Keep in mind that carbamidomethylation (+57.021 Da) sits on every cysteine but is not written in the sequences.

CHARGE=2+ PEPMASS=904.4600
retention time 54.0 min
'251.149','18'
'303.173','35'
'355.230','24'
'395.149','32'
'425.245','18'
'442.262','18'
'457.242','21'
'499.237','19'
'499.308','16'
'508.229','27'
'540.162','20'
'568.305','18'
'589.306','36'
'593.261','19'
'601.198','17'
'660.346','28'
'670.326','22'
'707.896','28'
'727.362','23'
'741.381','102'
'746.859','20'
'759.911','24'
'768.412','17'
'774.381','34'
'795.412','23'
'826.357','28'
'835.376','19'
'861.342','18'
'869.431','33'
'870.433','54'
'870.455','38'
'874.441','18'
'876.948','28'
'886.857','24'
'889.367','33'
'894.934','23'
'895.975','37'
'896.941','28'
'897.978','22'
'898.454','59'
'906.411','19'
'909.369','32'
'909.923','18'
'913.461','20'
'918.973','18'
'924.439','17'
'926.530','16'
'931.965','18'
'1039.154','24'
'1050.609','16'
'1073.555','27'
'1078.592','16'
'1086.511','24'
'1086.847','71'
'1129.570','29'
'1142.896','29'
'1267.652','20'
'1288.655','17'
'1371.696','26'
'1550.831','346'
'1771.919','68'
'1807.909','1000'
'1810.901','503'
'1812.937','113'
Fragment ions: 1807.909: prec+ | 1550.831: y13+ | 303.173: y2+ | 774.381: y6+ | 395.149: b3+ | 508.229: b4+ | 1073.555: y9+
Best hit: CPHIQVTVVDLNEQR (probable, 90%)
Elemental formula: C76H126N24O25S | Mass error: +0.4 ppm | Cleavages seen: 6 of 14 | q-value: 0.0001

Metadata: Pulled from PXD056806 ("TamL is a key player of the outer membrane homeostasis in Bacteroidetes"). Sampled organism(s): Flavobacterium johnsoniae. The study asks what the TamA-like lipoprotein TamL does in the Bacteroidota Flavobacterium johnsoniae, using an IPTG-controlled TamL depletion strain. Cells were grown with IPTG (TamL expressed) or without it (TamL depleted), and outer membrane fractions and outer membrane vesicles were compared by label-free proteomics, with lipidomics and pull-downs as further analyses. Conditions of this sample: medium: CYE medium. For digestion, trypsin was used. Measured on timsTOF Pro.